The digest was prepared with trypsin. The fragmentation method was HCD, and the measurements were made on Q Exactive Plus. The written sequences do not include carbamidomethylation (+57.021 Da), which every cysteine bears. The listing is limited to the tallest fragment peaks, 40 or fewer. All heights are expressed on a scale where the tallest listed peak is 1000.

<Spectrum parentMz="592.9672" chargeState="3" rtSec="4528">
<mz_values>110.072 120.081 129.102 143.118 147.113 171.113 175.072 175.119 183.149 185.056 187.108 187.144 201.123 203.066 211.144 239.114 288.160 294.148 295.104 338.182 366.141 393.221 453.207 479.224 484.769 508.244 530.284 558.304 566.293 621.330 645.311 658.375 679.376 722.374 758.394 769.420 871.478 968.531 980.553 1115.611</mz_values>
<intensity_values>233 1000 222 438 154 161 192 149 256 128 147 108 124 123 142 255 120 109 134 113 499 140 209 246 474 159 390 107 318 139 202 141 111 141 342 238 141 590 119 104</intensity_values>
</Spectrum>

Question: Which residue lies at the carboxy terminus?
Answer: K = lysine.

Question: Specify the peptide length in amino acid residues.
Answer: 15 residues long.

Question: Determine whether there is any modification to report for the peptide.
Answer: Yes, namely oxidation on M14.

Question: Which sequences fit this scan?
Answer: THVDILNDFTLDVM[+15.9949]K
How sure: confident

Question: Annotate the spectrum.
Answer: imm. H 110.072, imm. F 120.081, y1-H2O 129.102, y1 147.113, b2 239.114, y2 294.148, b3 338.182, b4 453.207, y4 508.244, b5 566.293, y5 621.330, y6-CH4SO 658.375, b6 679.376, y6 722.374
Probable co-eluting peptide: DSSNNAAFPILDHFAR, 3+, precursor 592.29. Ions: y1 175.119, b2 203.066, y3 393.221, y4 530.284, y5 645.311, y6 758.394, y7 871.478, y8 968.531